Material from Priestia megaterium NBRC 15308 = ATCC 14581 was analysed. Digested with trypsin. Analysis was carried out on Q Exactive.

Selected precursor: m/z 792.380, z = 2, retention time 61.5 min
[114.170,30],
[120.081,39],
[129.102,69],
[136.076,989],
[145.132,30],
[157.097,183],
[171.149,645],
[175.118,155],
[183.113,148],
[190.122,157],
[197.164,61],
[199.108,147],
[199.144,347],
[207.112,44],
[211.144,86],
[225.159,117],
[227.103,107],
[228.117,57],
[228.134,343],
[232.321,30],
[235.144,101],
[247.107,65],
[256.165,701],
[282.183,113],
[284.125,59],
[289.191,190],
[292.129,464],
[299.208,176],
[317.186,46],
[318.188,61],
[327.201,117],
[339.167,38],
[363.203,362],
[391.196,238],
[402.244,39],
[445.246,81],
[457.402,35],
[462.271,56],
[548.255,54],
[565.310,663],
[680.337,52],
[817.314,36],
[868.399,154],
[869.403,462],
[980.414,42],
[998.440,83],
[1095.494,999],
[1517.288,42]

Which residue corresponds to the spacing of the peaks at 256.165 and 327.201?
The step is 71.036; alanine (A) has residue mass 71.037 and matches it.

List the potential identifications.
VVGAYPEGMDYNLR
Confidence: confident

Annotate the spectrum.
129.102 = int VG-CO; 136.076 = imm Y; 157.097 = int VG; 171.149 = a2; 175.118 = y1; 199.108 = int PE-CO; 199.144 = b2; 227.103 = int PE; 228.134 = int NL; 256.165 = b3; 284.125 = int PEG; 292.129 = int GAY; 299.208 = a4; 327.201 = b4; 391.196 = int YNL; 402.244 = y3; 565.310 = y4; 680.337 = y5; 868.399 = y7; 980.414 = y8-NH3

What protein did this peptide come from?
Cupin domain protein (BG04_3102, A0A0B6ABG2), residues 116 to 129.

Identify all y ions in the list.
y1, y3, y4, y5 and y7.